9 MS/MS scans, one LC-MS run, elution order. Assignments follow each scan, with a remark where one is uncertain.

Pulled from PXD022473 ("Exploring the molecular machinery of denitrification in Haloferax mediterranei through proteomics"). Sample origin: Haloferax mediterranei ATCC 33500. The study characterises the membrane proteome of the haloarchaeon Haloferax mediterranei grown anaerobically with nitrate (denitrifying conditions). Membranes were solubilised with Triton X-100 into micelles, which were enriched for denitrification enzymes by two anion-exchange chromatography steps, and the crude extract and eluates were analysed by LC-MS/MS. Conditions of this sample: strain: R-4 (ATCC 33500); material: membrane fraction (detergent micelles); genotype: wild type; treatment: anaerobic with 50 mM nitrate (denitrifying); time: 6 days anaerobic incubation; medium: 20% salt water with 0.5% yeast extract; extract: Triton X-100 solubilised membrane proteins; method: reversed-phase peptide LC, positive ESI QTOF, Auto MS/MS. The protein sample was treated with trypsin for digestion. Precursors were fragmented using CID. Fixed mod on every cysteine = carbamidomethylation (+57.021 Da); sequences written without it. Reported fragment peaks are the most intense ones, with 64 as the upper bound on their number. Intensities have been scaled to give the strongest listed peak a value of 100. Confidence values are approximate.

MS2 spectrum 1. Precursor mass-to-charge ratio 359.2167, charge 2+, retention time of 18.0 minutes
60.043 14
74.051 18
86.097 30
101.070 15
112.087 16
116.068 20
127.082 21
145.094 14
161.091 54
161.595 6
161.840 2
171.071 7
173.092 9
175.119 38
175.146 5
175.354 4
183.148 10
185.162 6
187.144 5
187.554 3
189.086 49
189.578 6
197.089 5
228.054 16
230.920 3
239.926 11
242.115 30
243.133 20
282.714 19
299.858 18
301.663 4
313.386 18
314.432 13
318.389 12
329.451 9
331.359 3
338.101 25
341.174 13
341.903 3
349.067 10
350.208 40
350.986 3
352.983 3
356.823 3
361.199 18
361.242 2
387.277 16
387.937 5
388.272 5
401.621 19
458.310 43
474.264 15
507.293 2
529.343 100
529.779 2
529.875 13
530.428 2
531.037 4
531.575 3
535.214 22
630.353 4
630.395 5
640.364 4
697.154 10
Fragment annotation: 60.043 is S immonium | 86.097 is L/I immonium | 112.087 is R-NH3 immonium | 161.091 is a2+ | 173.092 is int TA | 175.119 is y1+ | 189.086 is b2+ | 242.115 is b3-H2O+ | 350.208 is parent-H2O++ | 387.277 is y3+ | 458.310 is y4+ | 529.343 is y5+ | 630.395 is y6+
Match: STAALVR
Confidence: 80%

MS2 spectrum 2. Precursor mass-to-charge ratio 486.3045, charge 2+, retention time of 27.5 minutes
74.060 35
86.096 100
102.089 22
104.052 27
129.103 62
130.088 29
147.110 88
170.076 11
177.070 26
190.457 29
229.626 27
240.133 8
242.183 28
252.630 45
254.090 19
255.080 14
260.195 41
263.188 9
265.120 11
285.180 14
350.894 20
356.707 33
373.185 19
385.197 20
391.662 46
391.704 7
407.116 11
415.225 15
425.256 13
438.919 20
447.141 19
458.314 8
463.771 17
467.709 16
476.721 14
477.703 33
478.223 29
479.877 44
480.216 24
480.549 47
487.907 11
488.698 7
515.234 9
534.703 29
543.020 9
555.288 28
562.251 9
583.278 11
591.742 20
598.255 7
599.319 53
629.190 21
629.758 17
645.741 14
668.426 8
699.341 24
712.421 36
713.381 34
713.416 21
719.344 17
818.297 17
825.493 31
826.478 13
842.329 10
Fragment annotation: 74.060 is T immonium | 86.096 is L/I immonium | 129.103 is y1-H2O+ | 130.088 is y1-NH3+ | 260.195 is y2+ | 356.707 is b6++ | 385.197 is b3+ | 599.319 is b5+ | 712.421 is b6+ | 825.493 is b7+
Match: RNNTLIIK
Confidence: 25%

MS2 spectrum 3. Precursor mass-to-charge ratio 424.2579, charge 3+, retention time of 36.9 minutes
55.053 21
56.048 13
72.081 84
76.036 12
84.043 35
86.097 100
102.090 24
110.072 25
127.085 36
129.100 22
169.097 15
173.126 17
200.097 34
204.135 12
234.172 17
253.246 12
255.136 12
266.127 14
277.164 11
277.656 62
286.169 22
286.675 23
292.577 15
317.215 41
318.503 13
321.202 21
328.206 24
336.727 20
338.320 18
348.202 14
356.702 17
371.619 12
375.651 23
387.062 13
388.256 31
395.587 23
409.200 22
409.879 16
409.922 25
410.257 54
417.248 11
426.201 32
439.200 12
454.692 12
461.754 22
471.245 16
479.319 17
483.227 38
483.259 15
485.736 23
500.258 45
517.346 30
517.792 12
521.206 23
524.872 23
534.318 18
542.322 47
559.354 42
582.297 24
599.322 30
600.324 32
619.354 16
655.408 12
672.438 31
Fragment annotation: none
Match: not identified

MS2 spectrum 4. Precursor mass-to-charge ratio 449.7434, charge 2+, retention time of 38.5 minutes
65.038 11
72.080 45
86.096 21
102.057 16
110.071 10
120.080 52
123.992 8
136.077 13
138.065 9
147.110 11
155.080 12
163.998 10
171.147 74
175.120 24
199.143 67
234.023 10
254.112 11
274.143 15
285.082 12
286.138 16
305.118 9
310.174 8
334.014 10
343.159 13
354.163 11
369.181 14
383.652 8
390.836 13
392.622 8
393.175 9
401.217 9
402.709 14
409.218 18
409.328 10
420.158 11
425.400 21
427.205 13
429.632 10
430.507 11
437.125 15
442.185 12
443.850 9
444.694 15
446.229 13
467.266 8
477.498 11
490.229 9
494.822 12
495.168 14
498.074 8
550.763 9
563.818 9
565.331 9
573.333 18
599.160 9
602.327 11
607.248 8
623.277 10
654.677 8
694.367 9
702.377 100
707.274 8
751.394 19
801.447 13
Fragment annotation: 72.080 is V immonium | 120.080 is F immonium | 136.077 is Y immonium | 147.110 is y1+ | 310.174 is y2+ | 490.229 is b5+ | 565.331 is y5+ | 694.367 is y6+ | 751.394 is y7+
Match: FGEVGVYK
Confidence: 65%

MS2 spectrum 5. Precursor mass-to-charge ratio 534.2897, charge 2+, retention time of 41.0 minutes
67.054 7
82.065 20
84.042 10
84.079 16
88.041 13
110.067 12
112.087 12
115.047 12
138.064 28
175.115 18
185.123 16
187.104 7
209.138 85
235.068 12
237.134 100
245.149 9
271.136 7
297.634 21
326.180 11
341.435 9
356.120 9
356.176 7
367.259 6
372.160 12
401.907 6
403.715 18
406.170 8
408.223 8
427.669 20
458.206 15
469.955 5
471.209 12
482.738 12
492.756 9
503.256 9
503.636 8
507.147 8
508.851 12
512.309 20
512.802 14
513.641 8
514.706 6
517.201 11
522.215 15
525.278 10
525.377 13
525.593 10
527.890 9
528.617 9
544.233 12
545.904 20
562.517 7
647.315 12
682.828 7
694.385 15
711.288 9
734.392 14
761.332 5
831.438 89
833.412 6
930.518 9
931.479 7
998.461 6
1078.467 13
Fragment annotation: 112.087 is R-NH3 immonium | 209.138 is a2+ | 237.134 is b2+ | 525.278 is parent-H2O++ | 734.392 is y6+ | 831.438 is y7+ | 930.518 is y8+
Match: HVPSVEMIR
Confidence: 55%

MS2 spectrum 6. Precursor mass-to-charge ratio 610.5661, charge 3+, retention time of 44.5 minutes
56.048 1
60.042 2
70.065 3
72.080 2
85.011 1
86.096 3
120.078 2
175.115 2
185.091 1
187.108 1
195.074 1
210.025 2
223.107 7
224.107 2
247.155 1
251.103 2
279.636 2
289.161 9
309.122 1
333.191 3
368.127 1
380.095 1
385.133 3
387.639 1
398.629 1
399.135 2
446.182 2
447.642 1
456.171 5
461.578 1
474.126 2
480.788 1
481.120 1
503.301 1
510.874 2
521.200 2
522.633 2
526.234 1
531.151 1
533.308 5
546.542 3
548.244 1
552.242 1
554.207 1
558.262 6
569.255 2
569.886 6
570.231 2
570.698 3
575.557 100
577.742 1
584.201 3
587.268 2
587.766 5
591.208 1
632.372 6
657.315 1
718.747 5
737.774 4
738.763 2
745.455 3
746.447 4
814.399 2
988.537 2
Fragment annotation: none
Match: unknown
Seems to contain ions of: ETDGAIVSISAR (2+, m/z 609.82): 533.308 is y5+ | 587.268 is b6+ | 632.372 is y6+ | 745.455 is y7+ | 988.537 is y10+

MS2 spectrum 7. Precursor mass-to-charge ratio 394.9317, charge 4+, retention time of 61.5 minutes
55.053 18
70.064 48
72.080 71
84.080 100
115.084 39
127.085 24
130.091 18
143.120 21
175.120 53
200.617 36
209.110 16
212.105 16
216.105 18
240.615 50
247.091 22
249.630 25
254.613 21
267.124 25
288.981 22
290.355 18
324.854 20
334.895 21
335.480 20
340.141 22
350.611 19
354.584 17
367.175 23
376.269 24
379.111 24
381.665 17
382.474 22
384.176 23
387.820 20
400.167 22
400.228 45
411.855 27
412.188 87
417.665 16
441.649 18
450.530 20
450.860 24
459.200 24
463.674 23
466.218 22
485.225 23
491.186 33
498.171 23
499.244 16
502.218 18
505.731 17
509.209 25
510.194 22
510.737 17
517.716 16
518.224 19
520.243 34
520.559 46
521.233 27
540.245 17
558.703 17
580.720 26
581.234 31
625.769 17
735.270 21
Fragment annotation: none
Match: unknown

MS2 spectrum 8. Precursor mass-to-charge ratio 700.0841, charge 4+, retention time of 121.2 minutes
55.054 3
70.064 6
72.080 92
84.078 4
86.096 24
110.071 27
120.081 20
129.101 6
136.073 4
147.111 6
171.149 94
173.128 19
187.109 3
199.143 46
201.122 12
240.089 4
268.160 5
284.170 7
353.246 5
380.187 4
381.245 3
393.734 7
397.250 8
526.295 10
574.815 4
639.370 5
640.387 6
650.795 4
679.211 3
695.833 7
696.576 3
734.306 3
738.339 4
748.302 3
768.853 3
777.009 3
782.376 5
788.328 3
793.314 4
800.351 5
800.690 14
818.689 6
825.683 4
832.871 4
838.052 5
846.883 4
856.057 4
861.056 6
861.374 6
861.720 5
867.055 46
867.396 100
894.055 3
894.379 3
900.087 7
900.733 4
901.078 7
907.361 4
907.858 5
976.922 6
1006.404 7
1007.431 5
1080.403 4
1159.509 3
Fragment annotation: none
Match: no peptide assigned

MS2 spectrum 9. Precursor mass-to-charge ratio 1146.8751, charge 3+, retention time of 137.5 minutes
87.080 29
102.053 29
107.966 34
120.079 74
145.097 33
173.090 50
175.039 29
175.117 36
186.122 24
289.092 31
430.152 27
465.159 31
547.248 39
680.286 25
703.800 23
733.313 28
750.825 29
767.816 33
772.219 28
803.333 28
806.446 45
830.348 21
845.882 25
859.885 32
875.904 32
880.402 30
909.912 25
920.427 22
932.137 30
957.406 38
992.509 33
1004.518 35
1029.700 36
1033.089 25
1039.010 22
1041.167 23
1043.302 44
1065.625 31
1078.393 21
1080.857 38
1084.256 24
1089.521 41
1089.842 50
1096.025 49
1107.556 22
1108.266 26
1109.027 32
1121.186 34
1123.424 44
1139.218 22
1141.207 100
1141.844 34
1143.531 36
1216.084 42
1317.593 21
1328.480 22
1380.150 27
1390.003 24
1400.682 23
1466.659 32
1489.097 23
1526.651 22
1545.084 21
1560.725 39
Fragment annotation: none
Match: no peptide assigned